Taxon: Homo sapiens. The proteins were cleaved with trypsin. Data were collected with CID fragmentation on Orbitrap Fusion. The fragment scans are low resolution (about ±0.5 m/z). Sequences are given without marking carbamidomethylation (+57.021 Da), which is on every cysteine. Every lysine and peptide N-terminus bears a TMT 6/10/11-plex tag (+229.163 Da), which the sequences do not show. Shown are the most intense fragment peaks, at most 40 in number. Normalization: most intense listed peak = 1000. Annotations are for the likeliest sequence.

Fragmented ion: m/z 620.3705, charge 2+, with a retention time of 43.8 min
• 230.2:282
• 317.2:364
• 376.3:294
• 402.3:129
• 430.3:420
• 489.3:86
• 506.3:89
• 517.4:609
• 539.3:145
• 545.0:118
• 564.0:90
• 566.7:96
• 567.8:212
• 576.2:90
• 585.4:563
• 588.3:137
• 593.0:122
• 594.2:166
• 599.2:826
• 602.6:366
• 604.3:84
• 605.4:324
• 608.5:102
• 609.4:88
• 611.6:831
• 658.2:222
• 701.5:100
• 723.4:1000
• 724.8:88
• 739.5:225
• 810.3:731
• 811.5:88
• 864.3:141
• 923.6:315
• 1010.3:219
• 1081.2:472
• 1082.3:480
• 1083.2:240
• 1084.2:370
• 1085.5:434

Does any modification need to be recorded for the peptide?
None.

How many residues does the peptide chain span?
The peptide is 7 residues long.

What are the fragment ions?
ion	m/z
y1 +K	376.3
y2 +Y	539.3
y4 +PS	723.4
y5 +S	810.3
y6 +I	923.6
b1 +S	317.2
b2 +I	430.3
b3 +S	517.4
b5 +PS	701.5
b6 +Y	864.3
a2	402.3
a3	489.3
precursor-H2O++	611.6
y5 M+1	811.5

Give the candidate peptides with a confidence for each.
SISPSYK
Certainty: 0.99
Next best: nothing close

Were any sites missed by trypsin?
Missed cleavages: none.